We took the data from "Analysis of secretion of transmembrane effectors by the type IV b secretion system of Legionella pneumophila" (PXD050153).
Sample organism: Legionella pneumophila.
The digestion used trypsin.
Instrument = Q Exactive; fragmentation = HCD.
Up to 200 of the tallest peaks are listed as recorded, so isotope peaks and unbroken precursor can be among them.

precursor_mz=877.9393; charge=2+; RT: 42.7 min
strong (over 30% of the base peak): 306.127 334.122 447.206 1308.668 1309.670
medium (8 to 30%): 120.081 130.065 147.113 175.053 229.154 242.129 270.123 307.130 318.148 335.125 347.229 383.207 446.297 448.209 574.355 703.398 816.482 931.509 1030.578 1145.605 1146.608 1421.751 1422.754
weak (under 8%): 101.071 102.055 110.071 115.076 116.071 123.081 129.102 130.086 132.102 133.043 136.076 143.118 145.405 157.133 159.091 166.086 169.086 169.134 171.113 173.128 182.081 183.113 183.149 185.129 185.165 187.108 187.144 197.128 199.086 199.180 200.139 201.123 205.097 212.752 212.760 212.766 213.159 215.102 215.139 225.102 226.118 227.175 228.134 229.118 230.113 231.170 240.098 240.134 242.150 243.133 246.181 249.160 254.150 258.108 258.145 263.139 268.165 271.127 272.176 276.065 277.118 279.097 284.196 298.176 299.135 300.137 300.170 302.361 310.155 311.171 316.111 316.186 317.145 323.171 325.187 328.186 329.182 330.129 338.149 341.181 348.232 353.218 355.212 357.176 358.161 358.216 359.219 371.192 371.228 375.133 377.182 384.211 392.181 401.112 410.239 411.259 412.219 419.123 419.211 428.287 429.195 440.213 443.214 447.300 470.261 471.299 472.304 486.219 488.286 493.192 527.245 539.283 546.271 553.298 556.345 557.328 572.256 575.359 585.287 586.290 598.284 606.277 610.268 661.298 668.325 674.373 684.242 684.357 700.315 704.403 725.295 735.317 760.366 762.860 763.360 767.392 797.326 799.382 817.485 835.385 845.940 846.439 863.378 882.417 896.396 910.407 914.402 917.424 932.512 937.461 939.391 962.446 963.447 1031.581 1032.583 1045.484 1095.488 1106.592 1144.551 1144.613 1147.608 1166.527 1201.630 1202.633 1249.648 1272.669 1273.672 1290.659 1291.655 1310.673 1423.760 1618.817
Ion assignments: 147.113 (y1+ +K); 246.181 (y2+ +V); 347.229 (y3+ +T); 446.297 (y4+ +V); 574.355 (y5+ +Q); 703.398 (y6+ +E); 816.482 (y7+ +L); 931.509 (y8+ +D); 1030.578 (y9+ +V); 1145.605 (y10+ +D); 1308.668 (y11+ +Y); 1421.751 (y12+ +I); 334.122 (b2+ +M[Oxidation]W); 447.206 (b3+ +I); 610.268 (b4+ +Y); 725.295 (b5+ +D); 939.391 (b7+ +VD); 129.102 (y1-H2O+); 130.086 (y1-NH3+); 229.154 (y2-NH3+); 428.287 (y4-H2O+); 556.345 (y5-H2O+); 557.328 (y5-NH3+); 1290.659 (y11-H2O+); 270.123 (b2-CH4SO+); 316.111 (b2-H2O+); 383.207 (b3-CH4SO+); 429.195 (b3-H2O+); 546.271 (b4-CH4SO+); 661.298 (b5-CH4SO+); 760.366 (b6-CH4SO+); 306.127 (a2+); 419.211 (a3+); 845.940 (precursor-CH4SO++); 173.128 (internal-VT-CO); 183.113 (internal-VT-H2O); 187.108 (internal-DV-CO); 200.139 (internal-QV-CO); 201.123 (internal-VT); 215.102 (internal-DV); 215.139 (internal-LE-CO); 228.134 (internal-QV); 229.118 (internal-DL); 230.113 (internal-EQ-CO); 240.098 (internal-EQ-H2O); 243.133 (internal-LE); 258.108 (internal-EQ); 272.176 (internal-WI-CO); 279.097 (internal-YD); 300.170 (internal-WI); 311.171 (internal-QVT-H2O); 328.186 (internal-VDL); 329.182 (internal-QVT); 330.129 (internal-DVD); 357.176 (internal-EQV); 358.161 (internal-DLE); 371.192 (internal-LEQ); 392.181 (internal-IYD); 443.214 (internal-DVDL); 470.261 (internal-LEQV); 486.219 (internal-DLEQ); 493.192 (internal-YDVD); 101.071 (imm(Q)); 102.055 (imm(E)); 136.076 (imm(Y)); 159.091 (imm(W)); 271.127 (b2-CH4SO+ iso1); 307.130 (a2+ iso1); 335.125 (b2+ iso1); 348.232 (y3+ iso1); 384.211 (b3-CH4SO+ iso1); 447.300 (y4+ iso1); 448.209 (b3+ iso1); 575.359 (y5+ iso1); 704.403 (y6+ iso1); 817.485 (y7+ iso1); 846.439 (precursor-CH4SO++ iso1); 932.512 (y8+ iso1); 1031.581 (y9+ iso1); 1032.583 (y9+ iso2); 1146.608 (y10+ iso1); 1147.608 (y10+ iso2); 1291.655 (y11-H2O+ iso1); 1309.670 (y11+ iso1); 1310.673 (y11+ iso2); 1422.754 (y12+ iso1); 1423.760 (y12+ iso2)
Interpretation: M[Oxidation]WIYDVDLEQVTVK (98%)
Calculated monoisotopic mass: 1753.8597 Da
Intensity explained: 70%
Bond coverage: 12 of 13
Protein: Outer-membrane lipoprotein carrier protein (lolA, Q5X4E7)
Protein positions: 84-97
Protein's organism: Legionella pneumophila
Neutral mass: 1753.864 Da
Residues whose order the peaks leave open: M1-W2